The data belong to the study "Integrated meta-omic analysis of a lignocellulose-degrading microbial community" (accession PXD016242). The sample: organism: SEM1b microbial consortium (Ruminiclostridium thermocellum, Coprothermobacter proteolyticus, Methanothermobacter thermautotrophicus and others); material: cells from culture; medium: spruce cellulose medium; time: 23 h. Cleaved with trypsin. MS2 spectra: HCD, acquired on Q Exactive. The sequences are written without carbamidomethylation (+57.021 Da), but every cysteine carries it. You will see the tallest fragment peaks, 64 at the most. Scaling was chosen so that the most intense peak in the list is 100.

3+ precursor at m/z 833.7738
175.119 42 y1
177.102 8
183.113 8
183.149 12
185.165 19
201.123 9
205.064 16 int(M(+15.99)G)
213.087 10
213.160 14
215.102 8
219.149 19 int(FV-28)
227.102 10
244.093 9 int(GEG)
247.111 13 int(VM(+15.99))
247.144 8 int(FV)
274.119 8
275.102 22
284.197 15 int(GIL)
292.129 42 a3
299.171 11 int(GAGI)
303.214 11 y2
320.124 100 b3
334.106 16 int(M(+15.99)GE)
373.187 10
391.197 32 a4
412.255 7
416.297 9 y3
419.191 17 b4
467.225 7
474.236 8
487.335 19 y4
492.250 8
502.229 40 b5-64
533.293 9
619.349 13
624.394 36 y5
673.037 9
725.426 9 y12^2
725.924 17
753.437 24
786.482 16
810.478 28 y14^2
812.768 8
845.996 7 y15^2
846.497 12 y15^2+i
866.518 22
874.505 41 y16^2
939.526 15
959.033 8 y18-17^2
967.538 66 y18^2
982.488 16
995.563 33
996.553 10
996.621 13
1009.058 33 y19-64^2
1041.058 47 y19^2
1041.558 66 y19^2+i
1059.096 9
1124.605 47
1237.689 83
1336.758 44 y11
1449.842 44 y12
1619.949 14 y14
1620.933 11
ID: DGFVM(+15.99)GEGAGILILEELDHALKR
Confidence: 0.99
Also possible: -
Elemental formula: C110H179N29O35S; Calculated monoisotopic mass: 2498.2839 Da; Explained intensity: 63%; Backbone bonds with an ion: 13 of 22; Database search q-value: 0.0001; Protein's organism: Tepidimicrobium xylanilyticum; Order not shown by the fragments: D1-F3, G6-E7, G10-I11, I13-D18